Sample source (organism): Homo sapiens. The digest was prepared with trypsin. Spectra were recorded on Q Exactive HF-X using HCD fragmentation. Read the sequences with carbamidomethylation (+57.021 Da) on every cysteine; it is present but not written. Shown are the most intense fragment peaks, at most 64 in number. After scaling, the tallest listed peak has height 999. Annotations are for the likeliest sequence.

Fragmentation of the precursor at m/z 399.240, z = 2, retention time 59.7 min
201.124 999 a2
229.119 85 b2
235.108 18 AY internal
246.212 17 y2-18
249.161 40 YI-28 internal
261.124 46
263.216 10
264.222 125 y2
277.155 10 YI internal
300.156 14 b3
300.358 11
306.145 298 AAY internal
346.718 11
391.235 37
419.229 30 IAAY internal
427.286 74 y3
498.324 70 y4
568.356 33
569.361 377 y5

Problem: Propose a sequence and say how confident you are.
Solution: DIAAYIK(+4) [98%]

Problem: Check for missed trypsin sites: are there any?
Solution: Missed sites: 0.

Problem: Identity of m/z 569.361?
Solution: Ion y5 is the peak at m/z 569.361: the last 5 residues (AAYIK), charge 1+.

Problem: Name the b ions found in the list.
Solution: b2 and b3.

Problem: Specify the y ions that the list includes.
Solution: y2, y3, y4 and y5.